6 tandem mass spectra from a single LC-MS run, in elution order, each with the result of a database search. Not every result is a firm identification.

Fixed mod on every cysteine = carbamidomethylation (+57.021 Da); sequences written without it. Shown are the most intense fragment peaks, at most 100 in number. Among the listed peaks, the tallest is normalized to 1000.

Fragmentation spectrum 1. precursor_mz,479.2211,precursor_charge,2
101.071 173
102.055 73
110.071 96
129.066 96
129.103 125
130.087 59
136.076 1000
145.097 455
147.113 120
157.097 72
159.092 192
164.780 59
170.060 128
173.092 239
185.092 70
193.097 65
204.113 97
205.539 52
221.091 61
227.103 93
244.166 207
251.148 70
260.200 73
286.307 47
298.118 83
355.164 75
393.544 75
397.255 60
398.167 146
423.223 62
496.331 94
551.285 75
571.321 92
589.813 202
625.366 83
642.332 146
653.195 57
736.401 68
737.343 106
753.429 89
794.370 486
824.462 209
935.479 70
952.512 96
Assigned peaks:
147.113,y1
423.223,y3
551.285,y4
737.343,y6
794.370,y7
221.091,b2
129.103,y1-H2O
130.087,y1-NH3
193.097,a2
101.071,immonium Q
102.055,immonium E
136.076,immonium Y
Likeliest peptide: YGGEQFEK 0.80
Another precursor seems to contribute: TASPEQAQEVHLK [z=3] - b2 173.092, y3 397.255, y5 625.366, y6 753.429, y7 824.462

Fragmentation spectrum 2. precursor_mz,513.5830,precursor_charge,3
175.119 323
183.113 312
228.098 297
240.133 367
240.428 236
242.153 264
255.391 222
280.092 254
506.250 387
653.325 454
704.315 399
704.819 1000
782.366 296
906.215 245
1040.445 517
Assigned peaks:
175.119,y1
506.250,y4
653.325,y5
782.366,y6
1040.445,y8
242.153,b2
704.315,y11-H2O++
704.819,y11-NH3++
Likeliest peptide: IQEKEEEFETTR 0.98

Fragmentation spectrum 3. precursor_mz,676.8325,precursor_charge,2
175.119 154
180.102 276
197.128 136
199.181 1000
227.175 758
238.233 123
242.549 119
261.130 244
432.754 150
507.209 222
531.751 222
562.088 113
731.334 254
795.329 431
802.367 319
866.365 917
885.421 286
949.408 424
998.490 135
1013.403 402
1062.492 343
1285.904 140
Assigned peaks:
175.119,y1
795.329,y6
866.365,y7
1013.403,y8
507.209,y8++
227.175,b2
731.334,y6-CH4SO
802.367,y7-CH4SO
949.408,y8-CH4SO
1062.492,y9-CH4SO
199.181,a2
Likeliest peptide: LIIM[Oxidation]ASEM[Oxidation]QER 0.90

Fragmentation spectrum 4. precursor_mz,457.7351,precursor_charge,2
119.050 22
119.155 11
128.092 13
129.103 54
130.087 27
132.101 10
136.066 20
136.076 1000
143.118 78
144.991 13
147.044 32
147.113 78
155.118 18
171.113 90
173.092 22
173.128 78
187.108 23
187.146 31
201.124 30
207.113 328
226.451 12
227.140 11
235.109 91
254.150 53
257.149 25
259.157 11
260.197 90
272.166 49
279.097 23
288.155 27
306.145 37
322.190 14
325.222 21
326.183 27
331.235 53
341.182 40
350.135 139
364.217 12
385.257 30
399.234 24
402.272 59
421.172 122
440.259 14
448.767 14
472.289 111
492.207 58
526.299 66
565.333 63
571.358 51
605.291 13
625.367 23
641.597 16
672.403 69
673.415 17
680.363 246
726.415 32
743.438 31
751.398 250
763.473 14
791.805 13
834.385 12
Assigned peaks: no ion series assigned
Likeliest peptide: no peptide assigned

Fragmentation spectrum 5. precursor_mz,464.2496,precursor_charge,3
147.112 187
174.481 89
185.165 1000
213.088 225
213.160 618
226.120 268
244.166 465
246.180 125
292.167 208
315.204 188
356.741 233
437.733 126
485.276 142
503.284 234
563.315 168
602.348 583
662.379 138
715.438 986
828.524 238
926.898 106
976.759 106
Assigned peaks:
147.112,y1
244.166,y2
315.204,y3
563.315,y5
662.379,y6
437.733,y8++
292.167,b2
Likeliest peptide: KYPQPDVTFAPK 0.95

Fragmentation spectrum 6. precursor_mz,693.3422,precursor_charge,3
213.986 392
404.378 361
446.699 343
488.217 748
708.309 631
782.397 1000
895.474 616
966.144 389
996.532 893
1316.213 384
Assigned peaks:
782.397,y6
895.474,y7
996.532,y8
708.309,b8
446.699,b10-H2O++
Likeliest peptide: DGAAHGQATTTATITEIEYK 0.60

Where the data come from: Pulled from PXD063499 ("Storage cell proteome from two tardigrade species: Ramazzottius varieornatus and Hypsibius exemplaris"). The study covers Ramazzottius varieornatus and Hypsibius exemplaris. Sample details: material: storage cells; treatment: starved 48 h. Enzyme used for proteolysis: trypsin. Instrument and fragmentation method: Orbitrap Exploris 480, HCD.